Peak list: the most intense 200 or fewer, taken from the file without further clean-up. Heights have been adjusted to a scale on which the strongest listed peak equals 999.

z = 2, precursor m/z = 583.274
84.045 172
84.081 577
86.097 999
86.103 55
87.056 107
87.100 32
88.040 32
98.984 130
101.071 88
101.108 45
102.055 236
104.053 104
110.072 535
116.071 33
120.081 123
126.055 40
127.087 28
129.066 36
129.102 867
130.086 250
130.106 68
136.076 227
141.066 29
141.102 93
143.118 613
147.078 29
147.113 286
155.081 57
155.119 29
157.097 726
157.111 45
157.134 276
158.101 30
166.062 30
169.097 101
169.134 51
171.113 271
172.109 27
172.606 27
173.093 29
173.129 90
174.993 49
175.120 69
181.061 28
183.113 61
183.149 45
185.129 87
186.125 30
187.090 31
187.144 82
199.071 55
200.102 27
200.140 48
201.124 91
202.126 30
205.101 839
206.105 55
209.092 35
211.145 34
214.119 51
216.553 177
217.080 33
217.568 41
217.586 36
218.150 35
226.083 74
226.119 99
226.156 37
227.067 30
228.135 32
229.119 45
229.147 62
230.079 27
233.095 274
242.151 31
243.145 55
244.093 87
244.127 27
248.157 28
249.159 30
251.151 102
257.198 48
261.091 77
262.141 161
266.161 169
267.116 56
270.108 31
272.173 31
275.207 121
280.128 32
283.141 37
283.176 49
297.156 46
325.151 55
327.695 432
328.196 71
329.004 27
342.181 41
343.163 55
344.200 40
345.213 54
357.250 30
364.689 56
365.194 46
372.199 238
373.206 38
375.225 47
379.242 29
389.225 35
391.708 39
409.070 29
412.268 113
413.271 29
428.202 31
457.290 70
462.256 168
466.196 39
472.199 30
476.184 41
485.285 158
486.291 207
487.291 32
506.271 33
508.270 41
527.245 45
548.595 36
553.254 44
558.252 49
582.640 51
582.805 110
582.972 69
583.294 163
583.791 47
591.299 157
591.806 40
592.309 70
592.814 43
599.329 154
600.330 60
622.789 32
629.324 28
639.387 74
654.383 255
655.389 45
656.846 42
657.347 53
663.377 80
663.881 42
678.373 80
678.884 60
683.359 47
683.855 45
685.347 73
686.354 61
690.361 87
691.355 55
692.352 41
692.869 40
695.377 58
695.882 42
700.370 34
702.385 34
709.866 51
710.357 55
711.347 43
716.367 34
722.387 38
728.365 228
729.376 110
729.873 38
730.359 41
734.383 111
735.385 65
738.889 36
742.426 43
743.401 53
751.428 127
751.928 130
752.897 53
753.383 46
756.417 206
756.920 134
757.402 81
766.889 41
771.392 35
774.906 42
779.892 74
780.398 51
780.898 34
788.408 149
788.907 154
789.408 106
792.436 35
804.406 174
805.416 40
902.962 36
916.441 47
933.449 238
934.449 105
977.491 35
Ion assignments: y(1)+ +K (147.113), y(2)+ +D (262.141), y(3)+ +L (375.225), y(4)+ +S (462.256), y(5)+ +E (591.299), y(6)+ +V (690.361), y(7)+ +N (804.406), y(8)+ +E (933.449), b(2)+ +TM (233.095), b(4)+ +EN (476.184), y(1)-H2O+ (129.102), y(1)-NH3+ (130.086), y(2)-H2O+ (244.127), y(8)-NH3+ (916.441), a(2)+ (205.101), int ENV-H2O (325.151), int ENV (343.163), immonium E-H2O (84.045), immonium K-NH3 (84.081), immonium L/I (86.097), immonium N (87.056), immonium D (88.040), immonium K (101.108), immonium E (102.055), immonium M (104.053), immonium L/I isotope (87.100), y(1)-H2O+ isotope (130.106), a(2)+ isotope (206.105), y(7)+ isotope (805.416), y(8)+ isotope (934.449)
Ranked matches:
1) TMENVESLDK (prob. 0.99)
PTMs: none; Elemental formula: C47H80N12O20S; Monoisotopic mass: 1164.5333 Da; Bonds covered: 8 of 9; Source protein: Paired amphipathic helix protein Sin3a (Sin3a, Q60520)

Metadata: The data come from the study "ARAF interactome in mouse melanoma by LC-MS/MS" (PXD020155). Species of origin: Mus musculus. Experimental condition: strain: NRAS-mutated mouse melanoma cells; material: cultured melanoma cells; medium: HAM F-12 with 10% fetal bovine serum; extract: anti-ARAF immunoprecipitation, on-bead tryptic digest. Proteins were subjected to digestion with trypsin. Mass spectrometer: Q Exactive HF-X. Fragmentation method: HCD.